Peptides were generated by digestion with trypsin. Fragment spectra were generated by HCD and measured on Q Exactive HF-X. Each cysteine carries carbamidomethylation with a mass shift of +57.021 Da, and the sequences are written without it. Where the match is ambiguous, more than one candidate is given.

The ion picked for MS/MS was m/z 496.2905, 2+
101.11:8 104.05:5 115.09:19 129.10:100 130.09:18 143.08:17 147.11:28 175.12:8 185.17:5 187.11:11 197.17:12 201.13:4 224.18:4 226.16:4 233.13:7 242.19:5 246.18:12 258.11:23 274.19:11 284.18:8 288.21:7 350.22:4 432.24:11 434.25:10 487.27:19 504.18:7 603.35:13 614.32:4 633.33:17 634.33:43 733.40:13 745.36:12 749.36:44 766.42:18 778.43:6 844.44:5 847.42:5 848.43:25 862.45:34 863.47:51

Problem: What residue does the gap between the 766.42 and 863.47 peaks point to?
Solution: The two peaks differ by 97.05; this matches proline (P), residue mass 97.05.

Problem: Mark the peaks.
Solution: y(1) +R 175.12 | y(2) +V 274.19 | y(5) +SIE 603.35 | y(6) +Y 766.42 | y(7) +P 863.47 | y(7)++ 432.24 | b(2) +KP 226.16 | a(1) 101.11

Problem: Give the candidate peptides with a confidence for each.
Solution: KPYSIEVR, firm
Likely co-fragmented peptide: KLDAEGMVK/2 at m/z 495.77, with y(1) 147.11 | b(2) 242.19 | y(2) 246.18 | y(4) 434.25 | b(6) 614.32 | y(6) 634.33 | b(7) 745.36 | y(7) 749.36 | b(8) 844.44 | y(8) 862.45